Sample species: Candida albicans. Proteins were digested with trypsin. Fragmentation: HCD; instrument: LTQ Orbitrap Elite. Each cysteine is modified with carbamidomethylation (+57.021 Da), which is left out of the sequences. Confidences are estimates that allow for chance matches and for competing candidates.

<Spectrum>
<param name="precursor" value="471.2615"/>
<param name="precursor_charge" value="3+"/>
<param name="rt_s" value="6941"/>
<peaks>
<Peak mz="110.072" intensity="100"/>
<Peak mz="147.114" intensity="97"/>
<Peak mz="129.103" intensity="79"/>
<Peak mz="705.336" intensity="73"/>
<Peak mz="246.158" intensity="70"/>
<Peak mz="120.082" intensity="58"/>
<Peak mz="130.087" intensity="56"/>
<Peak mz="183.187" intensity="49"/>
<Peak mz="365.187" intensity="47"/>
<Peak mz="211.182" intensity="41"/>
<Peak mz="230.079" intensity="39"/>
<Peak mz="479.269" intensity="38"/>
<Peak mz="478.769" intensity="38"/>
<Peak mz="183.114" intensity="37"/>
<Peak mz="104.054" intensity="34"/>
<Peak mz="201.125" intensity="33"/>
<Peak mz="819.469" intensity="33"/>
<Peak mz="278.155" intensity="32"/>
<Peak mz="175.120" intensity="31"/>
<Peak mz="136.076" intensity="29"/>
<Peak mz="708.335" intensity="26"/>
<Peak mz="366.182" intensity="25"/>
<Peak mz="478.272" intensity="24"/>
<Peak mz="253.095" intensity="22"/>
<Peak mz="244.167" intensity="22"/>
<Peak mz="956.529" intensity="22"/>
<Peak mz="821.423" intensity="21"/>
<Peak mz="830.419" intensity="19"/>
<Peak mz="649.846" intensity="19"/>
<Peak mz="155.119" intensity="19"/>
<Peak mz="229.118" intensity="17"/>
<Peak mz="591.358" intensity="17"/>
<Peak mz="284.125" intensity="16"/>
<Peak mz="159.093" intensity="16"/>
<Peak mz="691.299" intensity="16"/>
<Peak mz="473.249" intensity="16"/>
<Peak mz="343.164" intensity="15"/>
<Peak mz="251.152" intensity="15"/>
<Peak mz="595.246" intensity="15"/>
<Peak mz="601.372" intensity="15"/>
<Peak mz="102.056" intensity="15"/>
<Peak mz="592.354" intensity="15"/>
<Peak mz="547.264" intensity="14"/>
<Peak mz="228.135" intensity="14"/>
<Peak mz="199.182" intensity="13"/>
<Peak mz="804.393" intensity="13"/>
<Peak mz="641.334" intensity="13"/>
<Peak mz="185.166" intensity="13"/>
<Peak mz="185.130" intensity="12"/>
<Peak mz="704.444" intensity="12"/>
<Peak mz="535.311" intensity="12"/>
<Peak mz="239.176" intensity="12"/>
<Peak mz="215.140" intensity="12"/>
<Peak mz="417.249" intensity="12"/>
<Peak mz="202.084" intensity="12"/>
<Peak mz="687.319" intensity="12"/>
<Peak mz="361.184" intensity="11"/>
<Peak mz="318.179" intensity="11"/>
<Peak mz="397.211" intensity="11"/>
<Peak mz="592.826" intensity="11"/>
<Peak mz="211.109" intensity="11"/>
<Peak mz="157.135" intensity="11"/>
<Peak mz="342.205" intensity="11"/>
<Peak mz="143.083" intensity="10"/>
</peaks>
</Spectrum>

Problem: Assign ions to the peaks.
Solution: 147.11 (y1), 278.16 (y2), 365.19 (y3), 478.27 (y4), 591.36 (y5), 704.44 (y6), 819.47 (y7), 956.53 (y8), 478.77 (y8(2+)), 535.31 (y9(2+)), 592.83 (y10(2+)), 649.85 (y11(2+)), 228.14 (b2), 343.16 (b3), 708.34 (b6), 821.42 (b7), 129.10 (y1-18), 130.09 (y1-17), 641.33 (y11-17(2+)), 211.11 (b2-17), 804.39 (b7-17), 183.11 (int LS-18), 201.13 (int LS), 202.08 (int ND-28), 229.12 (int DL), 230.08 (int ND), 251.15 (int LH), 253.10 (int HD), 342.21 (int DLL), 366.18 (int DLH), 104.05 (immonium M), 110.07 (immonium H), 479.27 (y8(2+) iso1)

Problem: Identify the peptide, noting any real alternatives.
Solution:
  LNDLHDLLLSMK (99%)

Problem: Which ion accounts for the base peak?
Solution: At m/z 110.072: immonium H, corresponding to the immonium ion of histidine.

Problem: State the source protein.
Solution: Inner nuclear membrane protein SRC1 (CAALFM_C602930WA, A0A1D8PQ22), residues 722 to 733.